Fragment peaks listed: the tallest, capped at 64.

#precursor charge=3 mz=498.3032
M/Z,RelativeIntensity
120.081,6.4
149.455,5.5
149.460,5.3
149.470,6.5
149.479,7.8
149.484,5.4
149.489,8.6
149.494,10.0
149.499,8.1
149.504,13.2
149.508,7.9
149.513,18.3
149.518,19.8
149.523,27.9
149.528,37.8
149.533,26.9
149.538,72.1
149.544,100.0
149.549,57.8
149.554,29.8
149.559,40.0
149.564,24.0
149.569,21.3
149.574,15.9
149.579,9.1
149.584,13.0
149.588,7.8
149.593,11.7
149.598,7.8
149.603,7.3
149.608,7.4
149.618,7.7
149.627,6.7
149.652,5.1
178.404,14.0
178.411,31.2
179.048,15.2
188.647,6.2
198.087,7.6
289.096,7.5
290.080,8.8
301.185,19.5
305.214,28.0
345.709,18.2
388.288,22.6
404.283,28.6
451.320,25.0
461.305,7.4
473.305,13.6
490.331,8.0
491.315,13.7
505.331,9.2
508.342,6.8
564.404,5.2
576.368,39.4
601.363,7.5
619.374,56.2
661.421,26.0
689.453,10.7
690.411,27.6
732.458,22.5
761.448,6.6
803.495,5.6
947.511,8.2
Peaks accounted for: 451.320 = y1 | 564.404 = y2 | 661.421 = y3 | 732.458 = y4 | 803.495 = y5 | 404.283 = b1 | 491.315 = b2 | 619.374 = b3 | 690.411 = b4 | 761.448 = b5 | 473.305 = b2-H2O | 601.363 = b3-H2O | 305.214 = whole tag
Best candidate: (tmtpro)-VSQAAAD(-h2o)LK(tmtpro)
Probability: 90%
Runners-up: nothing close
Calculated mass: 1491.8906 Da; Precursor error: -1.9 ppm; Backbone bonds with an ion: 8 of 8; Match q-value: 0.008; Precursor neutral mass: 1491.888 Da; Residues the ladder does not order: none

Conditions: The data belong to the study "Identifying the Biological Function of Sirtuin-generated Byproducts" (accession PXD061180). In terms of species, the sample is from Homo sapiens. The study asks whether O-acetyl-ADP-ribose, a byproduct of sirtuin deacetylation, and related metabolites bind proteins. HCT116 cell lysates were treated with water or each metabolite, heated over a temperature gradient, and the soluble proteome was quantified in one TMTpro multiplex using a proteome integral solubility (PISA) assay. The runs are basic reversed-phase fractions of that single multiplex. Sample details: strain: HCT116; material: cell lysate; extract: soluble fraction after 48-58 °C heat gradient; multiplexed treatments: water control, O-acetyl-ADP-ribose, ADP-ribose, nicotinamide, NAD, AMP (1 mM each). The digest was prepared with trypsin. Note that the data were acquired on Orbitrap Fusion Lumos with HCD fragmentation.